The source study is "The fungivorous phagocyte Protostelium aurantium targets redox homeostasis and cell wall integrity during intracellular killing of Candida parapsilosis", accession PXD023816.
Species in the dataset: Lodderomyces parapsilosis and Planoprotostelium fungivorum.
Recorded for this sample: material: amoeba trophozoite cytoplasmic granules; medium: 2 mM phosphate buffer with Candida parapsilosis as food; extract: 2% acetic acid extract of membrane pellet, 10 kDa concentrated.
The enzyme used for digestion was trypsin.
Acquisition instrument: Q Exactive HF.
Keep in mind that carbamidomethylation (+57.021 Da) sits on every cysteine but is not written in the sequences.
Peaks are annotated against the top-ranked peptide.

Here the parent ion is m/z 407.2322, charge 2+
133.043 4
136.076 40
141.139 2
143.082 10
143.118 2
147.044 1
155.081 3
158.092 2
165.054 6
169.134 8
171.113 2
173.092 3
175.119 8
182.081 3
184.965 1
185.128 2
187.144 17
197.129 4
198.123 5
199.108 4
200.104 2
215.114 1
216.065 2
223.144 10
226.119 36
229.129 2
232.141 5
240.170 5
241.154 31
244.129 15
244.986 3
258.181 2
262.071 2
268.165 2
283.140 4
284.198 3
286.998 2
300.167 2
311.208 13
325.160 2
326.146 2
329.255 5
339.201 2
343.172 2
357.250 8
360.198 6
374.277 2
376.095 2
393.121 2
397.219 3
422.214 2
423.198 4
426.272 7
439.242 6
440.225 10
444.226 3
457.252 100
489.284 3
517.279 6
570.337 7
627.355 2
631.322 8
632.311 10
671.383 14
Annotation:
143.082,b2
155.081,int(AT-H2O)
158.092,y1-NH3
173.092,int(AT)
175.119,y1
215.114,y2-NH3
226.119,b3-H2O
229.129,y4++
232.141,y2
244.129,b3
283.140,int(PQG)
339.201,b4-H2O
343.172,y3-NH3
360.198,y3
439.242,y4-H2O
440.225,y4-NH3
457.252,y4
570.337,y5
671.383,y6
First choice: AATIPQGR (confidence 0.99)
Modifications: none | Molecular formula: C34H60N12O11 | Theoretical neutral mass: 812.4505 Da | Explained intensity: 49% | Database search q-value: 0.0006 | Protein match: Peptidase S53 domain-containing protein (PROFUN_00982, A0A2P6N4C6) | Residues: 509-516 | Species: Planoprotostelium fungivorum | Neutral mass: 812.450 Da | Order not fixed by the main ion series: none